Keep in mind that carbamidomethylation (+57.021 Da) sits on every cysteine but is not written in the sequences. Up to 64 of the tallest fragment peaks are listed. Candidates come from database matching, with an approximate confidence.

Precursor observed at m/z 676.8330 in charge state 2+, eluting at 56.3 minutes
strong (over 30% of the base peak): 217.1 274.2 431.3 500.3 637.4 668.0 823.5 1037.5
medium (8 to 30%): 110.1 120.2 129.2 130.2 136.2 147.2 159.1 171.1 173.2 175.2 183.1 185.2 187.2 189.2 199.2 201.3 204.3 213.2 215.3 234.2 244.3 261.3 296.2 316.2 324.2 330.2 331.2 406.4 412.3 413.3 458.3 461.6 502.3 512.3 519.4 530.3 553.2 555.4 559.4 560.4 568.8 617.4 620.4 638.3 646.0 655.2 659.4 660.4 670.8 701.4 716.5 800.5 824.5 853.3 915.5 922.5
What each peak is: 175.2 = y1 +R; 274.2 = y2 +V; 500.3 = y4 +PE; 637.4 = y5 +H; 823.5 = y6 +W; 412.3 = y6^2; 922.5 = y7 +V; 1037.5 = y8 +D; 519.4 = y8^2; 568.8 = y9^2 +V; 217.1 = b2 +TD; 316.2 = b3 +V; 431.3 = b4 +D; 530.3 = b5 +V; 716.5 = b6 +W; 853.3 = b7 +H; 620.4 = y5-NH3; 199.2 = b2-H2O; 413.3 = b4-H2O; 512.3 = b5-H2O; 189.2 = a2; 502.3 = a5; 668.0 = prec-H2O^2; 110.1 = imm(H); 159.1 = imm(W); 638.3 = y5 13C; 824.5 = y6 13C
First choice: TDVDVWHPEVR - 99%
PTMs: none
Formula: C60H89N17O19
Precursor mass error: -0.5 ppm
Cleavages seen: 8 of 10
Neutral mass: 1351.651 Da

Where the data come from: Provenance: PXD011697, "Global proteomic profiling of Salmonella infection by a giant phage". Sample from Salmonella phage SPN3US. Sample details: material: cells; medium: M9CA medium with glucose. Proteins were subjected to digestion with trypsin. For these measurements the instrument was Orbitrap Fusion Lumos. Fragments were measured at unit resolution, so match them within 0.5 m/z.